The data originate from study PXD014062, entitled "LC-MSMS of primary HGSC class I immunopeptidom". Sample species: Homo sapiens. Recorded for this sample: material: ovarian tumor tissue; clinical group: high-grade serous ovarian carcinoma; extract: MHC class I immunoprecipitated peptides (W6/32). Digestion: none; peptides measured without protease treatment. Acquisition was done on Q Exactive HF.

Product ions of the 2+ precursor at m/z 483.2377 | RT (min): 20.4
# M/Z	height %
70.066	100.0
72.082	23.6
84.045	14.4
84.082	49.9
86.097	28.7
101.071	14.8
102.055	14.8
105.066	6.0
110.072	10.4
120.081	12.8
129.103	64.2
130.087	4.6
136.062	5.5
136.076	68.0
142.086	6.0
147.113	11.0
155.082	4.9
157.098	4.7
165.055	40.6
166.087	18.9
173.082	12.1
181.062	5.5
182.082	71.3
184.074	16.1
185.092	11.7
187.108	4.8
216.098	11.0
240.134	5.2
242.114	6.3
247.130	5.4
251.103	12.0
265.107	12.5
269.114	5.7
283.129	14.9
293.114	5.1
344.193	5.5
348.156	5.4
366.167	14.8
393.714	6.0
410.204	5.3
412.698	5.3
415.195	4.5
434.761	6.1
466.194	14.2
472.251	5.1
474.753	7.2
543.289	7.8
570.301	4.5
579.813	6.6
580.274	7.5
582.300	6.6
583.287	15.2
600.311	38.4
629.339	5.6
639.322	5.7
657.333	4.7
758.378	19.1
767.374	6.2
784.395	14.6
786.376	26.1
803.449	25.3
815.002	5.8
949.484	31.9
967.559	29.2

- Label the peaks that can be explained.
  [(70.066, "imm P"), (84.045, "imm Q-17"), (84.082, "imm K-17"), (101.071, "imm Q"), (136.076, "imm Y"), (182.082, "y1"), (242.114, "internal GPS"), (251.103, "y2-18"), (269.114, "y2"), (344.193, "b3"), (348.156, "y3-18"), (366.167, "y3"), (415.195, "internal SQQA"), (472.251, "b4"), (543.289, "b5"), (582.300, "b6-18"), (583.287, "b6-17"), (600.311, "b6"), (767.374, "b8-17"), (784.395, "b8")]

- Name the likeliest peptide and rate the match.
  #1 KSQQAGPSY - 0.99

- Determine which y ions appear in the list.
  y1, y2 and y3.